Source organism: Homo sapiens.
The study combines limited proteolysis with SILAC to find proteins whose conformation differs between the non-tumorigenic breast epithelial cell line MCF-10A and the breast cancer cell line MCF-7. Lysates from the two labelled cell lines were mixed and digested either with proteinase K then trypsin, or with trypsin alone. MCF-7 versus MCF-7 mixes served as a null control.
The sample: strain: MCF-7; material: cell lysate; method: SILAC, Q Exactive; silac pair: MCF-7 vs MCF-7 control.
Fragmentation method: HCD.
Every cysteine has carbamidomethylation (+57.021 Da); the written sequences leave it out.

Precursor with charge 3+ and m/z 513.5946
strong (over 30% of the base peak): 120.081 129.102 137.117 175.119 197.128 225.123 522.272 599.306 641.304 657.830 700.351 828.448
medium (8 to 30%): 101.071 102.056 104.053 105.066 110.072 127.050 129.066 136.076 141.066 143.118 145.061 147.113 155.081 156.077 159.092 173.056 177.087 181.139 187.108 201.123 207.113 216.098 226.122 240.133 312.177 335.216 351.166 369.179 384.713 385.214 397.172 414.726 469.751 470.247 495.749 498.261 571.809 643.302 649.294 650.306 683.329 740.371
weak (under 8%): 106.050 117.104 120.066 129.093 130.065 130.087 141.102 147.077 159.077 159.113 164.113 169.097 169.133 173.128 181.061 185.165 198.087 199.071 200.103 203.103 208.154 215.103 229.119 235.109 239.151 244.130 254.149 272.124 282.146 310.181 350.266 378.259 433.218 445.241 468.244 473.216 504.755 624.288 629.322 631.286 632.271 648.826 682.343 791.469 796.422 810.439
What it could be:
#1 [Gln->pyro-Glu]-QLGDVSQKTTWHR [0.99]
Calculated mass: 1537.7637 Da
Explained intensity: 51%
Organism: Homo sapiens
Observed mass: 1537.762 Da
Order not fixed by the main ion series: Q1-L2, S6-Q7
Interpreted peaks: immonium Q (101.07) | immonium H (110.07) | int GD-CO (145.06) | immonium W (159.09) | int VS-CO (159.11) | int VS-H2O (169.10) | int GD (173.06) | y1 (175.12) | int VS (187.11) | a2 (197.13) | int SQ-H2O (198.09) | int TT (203.10) | b2-H2O (207.11) | int DV (215.10) | int SQ (216.10) | b2 (225.12) | a3 (254.15) | int GDV (272.12) | b3 (282.15) | y2 (312.18) | a4 (369.18) | b4 (397.17) | y6++ (414.73) | int SQKT (445.24) | y7-H2O++ (469.75) | y7-NH3++ (470.25) | y3 (498.26) | y8++ (522.27) | y9++ (571.81) | y4 (599.31) | y10++ (629.32) | y11-H2O++ (648.83) | y11++ (657.83) | y5-H2O (682.34) | y5-NH3 (683.33) | y5 (700.35) | y6-H2O (810.44) | y6 (828.45)